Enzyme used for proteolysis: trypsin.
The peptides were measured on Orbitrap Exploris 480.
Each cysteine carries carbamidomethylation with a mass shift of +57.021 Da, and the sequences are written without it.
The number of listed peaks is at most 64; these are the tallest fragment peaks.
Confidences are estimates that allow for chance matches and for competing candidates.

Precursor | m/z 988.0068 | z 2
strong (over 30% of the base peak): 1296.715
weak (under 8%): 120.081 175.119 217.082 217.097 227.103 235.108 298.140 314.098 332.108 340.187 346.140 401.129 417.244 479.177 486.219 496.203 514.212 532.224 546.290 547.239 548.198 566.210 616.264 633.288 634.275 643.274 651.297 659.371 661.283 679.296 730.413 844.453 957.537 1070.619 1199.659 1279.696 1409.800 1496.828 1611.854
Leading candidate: FSEDSLPELLNAIEIER (99%)
Elemental formula: C87H139N21O31
Backbone bonds with an ion: 14 of 16
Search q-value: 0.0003
Measured neutral mass: 1973.999 Da
Peak annotations: [(120.081, "F immonium"), (175.119, "y1"), (217.082, "int(SE)"), (217.097, "b2-H2O"), (227.103, "int(PE)"), (235.108, "b2"), (314.098, "int(SED-H2O)"), (332.108, "int(SED)"), (340.187, "int(LPE)"), (346.140, "b3-H2O"), (417.244, "y3"), (479.177, "b4"), (546.290, "y4"), (548.198, "b5-H2O"), (566.210, "b5"), (651.297, "a6"), (659.371, "y5"), (661.283, "b6-H2O"), (679.296, "b6"), (730.413, "y6"), (844.453, "y7"), (957.537, "y8"), (1070.619, "y9"), (1199.659, "y10"), (1279.696, "y11-NH3"), (1296.715, "y11"), (1409.800, "y12"), (1496.828, "y13"), (1611.854, "y14")]